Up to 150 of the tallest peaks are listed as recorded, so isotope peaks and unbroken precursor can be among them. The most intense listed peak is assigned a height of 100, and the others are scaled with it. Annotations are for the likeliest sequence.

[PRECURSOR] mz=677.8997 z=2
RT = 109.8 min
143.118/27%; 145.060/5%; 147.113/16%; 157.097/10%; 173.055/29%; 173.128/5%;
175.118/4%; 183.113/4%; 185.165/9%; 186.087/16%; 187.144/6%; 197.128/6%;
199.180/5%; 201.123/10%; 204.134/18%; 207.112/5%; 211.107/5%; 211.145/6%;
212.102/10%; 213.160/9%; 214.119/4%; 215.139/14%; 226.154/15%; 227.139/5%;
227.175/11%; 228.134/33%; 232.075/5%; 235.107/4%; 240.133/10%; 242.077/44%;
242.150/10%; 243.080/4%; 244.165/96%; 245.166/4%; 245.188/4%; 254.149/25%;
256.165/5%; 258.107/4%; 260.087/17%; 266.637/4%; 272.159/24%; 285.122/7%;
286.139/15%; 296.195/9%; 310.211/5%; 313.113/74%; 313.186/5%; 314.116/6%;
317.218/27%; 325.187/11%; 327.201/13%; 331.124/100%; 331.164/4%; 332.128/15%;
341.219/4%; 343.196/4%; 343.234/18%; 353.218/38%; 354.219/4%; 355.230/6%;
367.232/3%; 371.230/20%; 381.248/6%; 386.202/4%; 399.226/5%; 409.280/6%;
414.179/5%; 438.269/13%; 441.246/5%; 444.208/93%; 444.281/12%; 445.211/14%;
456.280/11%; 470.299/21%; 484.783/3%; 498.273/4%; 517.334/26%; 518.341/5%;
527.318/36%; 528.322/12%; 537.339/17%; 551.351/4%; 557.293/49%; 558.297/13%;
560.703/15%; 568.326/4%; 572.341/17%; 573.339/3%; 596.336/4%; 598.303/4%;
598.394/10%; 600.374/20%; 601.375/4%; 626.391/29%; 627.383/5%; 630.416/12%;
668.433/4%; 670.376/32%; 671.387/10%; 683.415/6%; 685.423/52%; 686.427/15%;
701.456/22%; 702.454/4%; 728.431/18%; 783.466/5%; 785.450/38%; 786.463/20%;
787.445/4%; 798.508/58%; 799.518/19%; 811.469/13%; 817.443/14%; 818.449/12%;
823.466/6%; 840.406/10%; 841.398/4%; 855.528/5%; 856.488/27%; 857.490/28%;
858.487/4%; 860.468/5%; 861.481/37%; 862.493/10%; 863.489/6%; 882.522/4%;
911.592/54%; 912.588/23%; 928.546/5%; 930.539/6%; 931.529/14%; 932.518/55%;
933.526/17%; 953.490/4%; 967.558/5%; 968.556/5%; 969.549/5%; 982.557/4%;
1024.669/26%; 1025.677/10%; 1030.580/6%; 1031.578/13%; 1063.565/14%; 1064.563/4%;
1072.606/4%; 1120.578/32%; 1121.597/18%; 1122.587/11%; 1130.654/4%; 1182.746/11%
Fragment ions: 147.11 [y1 +K]; 244.17 [y2 +P]; 343.23 [y3 +V]; 444.28 [y4 +T]; 572.34 [y5 +Q]; 685.42 [y6 +L]; 798.51 [y7 +L]; 911.59 [y8 +I]; 1024.67 [y9 +L]; 1182.75 [y11 +SA]; 173.06 [b1 +(+43.01)-E]; 260.09 [b2 +S]; 331.12 [b3 +A]; 444.21 [b4 +L]; 557.29 [b5 +I]; 670.38 [b6 +L]; 783.47 [b7 +L]; 226.15 [y2-18]; 227.14 [y2-17]; 242.08 [b2-18]; 313.11 [b3-18]; 145.06 [a1]; 173.13 [internal-TV-28]; 183.11 [internal-TV-18]; 197.13 [internal-VP]; 199.18 [internal-LI-28]; 201.12 [internal-TV]; 227.18 [internal-LI]; 242.15 [internal-LQ]; 254.15 [internal-SAL-18]; 272.16 [internal-SAL]; 325.19 [internal-LQT-18]; 343.20 [internal-LQT]; 456.28 [internal-LLQT]; 243.08 [b2-18 M+1]; 245.17 [y2 M+1]; 314.12 [b3-18 M+1]; 332.13 [b3 M+1]; 445.21 [b4 M+1]; 558.30 [b5 M+1]; 573.34 [y5 M+1]; 686.43 [y6 M+1]; 799.52 [y7 M+1]; 912.59 [y8 M+1]; 1025.68 [y9 M+1]
Top hit: (+43.01)-ESALILLQTVPK (confidence 99%)
Mods: carbamylation on the N-terminus
Molecular formula: C61H107N15O19
Precursor mass error: -1.4 ppm
Share of listed intensity explained: 48%
Protein: Proton-coupled zinc antiporter SLC30A1 (SLC30A1, Q9Y6M5)
Residues: 338-349
Stretches of unproven order: none

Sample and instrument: Organism of origin: Homo sapiens. Sample conditions: strain: NB4; material: cells; medium: RPMI-1640; method: label-free nanoLC-MS/MS, Q Exactive, Top10 HCD. The protein sample was treated with trypsin for digestion. Fragmentation was carried out by HCD.